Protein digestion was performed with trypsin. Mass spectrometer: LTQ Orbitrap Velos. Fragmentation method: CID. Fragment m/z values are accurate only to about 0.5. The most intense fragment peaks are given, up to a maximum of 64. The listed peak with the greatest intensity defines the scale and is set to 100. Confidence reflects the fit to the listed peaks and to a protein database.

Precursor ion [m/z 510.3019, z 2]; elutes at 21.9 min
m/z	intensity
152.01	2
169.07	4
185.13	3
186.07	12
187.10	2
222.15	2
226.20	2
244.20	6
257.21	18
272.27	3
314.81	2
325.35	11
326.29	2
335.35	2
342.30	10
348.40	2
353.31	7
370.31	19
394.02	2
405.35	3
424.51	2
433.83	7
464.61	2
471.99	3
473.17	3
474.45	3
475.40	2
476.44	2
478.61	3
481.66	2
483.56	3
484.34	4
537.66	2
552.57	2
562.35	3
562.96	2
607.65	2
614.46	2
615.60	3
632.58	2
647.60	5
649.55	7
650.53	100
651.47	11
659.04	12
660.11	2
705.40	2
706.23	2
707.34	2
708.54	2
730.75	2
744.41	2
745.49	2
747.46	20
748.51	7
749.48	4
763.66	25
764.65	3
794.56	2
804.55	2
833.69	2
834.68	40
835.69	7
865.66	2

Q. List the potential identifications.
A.
1. GQALPEVVAK(+8.01) (99%)

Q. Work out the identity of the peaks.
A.
  169.07 b2-NH3
  186.07 b2
  226.20 y2
  257.21 b3
  325.35 y3
  342.30 a4
  353.31 b4-NH3
  370.31 b4
  632.58 y6-H2O
  650.53 y6
  651.47 y6 13C
  763.66 y7
  764.65 y7 13C
  794.56 b8
  834.68 y8
  835.69 y8 13C
  865.66 b9